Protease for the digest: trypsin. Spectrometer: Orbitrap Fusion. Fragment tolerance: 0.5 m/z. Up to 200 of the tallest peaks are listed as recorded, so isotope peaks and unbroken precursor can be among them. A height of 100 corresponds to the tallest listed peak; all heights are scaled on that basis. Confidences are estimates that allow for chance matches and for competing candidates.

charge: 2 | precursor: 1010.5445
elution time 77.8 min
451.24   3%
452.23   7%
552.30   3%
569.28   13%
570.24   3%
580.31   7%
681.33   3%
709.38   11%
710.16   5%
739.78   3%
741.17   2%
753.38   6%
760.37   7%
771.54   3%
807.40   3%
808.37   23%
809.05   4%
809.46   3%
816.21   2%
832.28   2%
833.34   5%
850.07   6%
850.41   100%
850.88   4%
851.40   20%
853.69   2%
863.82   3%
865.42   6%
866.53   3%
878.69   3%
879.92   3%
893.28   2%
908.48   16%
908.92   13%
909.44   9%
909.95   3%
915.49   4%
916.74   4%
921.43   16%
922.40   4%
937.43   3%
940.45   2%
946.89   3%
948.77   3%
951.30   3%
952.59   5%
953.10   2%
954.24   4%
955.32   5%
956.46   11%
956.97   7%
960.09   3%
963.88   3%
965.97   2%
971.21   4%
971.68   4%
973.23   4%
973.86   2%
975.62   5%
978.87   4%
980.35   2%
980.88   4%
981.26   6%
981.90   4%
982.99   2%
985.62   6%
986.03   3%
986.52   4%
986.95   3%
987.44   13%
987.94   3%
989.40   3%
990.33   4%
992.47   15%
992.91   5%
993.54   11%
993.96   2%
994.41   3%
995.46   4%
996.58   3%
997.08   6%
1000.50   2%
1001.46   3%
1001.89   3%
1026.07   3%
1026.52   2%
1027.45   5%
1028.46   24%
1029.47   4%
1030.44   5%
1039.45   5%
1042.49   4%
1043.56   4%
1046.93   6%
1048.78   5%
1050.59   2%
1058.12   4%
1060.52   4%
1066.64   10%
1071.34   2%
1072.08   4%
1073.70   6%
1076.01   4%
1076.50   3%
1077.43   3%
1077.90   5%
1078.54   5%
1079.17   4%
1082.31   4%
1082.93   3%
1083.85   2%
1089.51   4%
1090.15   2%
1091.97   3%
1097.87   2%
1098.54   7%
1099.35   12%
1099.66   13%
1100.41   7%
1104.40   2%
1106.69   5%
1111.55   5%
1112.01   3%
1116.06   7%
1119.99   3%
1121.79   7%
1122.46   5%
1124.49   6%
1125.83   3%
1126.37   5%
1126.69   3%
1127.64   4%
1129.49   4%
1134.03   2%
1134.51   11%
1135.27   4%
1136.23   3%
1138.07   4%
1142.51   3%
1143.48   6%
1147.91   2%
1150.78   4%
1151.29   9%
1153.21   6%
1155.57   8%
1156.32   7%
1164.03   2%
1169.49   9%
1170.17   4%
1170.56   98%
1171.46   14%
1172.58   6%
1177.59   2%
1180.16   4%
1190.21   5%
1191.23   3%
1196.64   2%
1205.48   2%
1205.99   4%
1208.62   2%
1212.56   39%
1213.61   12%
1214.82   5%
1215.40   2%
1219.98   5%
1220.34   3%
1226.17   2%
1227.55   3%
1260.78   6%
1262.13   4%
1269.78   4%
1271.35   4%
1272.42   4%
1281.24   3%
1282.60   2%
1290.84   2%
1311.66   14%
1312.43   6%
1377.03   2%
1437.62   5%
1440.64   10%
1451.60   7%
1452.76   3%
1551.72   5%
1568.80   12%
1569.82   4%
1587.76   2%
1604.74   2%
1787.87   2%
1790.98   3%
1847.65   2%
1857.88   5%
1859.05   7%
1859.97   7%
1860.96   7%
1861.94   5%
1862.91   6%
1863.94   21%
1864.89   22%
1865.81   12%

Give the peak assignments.
y(8) 850.41, b(8) 1170.56, y(12) 1212.56, b(6) 1028.46, b(4) 808.37, y(9) 921.43, y(10) 992.47, b(8) M+1 1171.46, y(13) 1311.66, y(5) 569.28, b(7) 1099.66, y(15) 1568.80, y(12) M+1 1213.61, b(3) 709.38, y(14) 1440.64, y(11) 1155.57, b(2) 580.31, b(11) 1451.60, b(1) 452.23, y(7) 753.38, b(5) 865.42, y(15)-NH3 1551.72, y(9) M+1 922.40, b(6) M+1 1029.47, y(15) M+1 1569.82, b(11) M+1 1452.76, b(5) M+1 866.53, y(5) M+1 570.24, a(3) 681.33, a(6) 1000.50

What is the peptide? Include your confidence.
[TMTpro]-FQEVGYAAPPSPPLSR
Confidence in the match: 99%

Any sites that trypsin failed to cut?
No missed sites.

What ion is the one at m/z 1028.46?
At m/z 1028.46 the ion is b(6), which denotes the first 6 residues (FQEVGY), charge 1+.

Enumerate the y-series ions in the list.
y5, y7, y8, y9, y10, y11, y12, y13, y14 and y15.